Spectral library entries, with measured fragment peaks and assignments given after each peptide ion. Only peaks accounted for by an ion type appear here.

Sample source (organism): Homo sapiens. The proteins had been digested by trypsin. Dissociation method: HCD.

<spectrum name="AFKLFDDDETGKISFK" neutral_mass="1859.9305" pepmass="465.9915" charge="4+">
<mass_to_charge>102.056 120.081 129.102 130.086 147.113 191.118 219.113 231.062 276.171 294.181 381.215 389.254 390.733 446.250 460.291 494.301 504.284 512.771 548.283 570.285 597.303 627.797 679.413 701.329 757.872 780.456 909.505 1254.578 1255.577</mass_to_charge>
<int>62 999 829 107 207 411 75 71 136 93 151 72 102 79 80 120 69 150 224 150 92 246 195 229 293 128 71 66 89</int>
<annotation>"immonium E" "immonium F" "y1-18" "y1-17" "y1" "a2" "b2" "int. DD" "y2-18" "y2" "y3" "int. FKL" "y7^2" "y8-18^2" "b4" "y4" "int. KLFD" "y9^2" "y14^3" "y10^2" "y15^3" "y11^2" "y6" "y12^2" "y13^2" "y7" "y8" "y11" "y11+i"</annotation>
</spectrum>
Estimated confidence: almost certain, 99%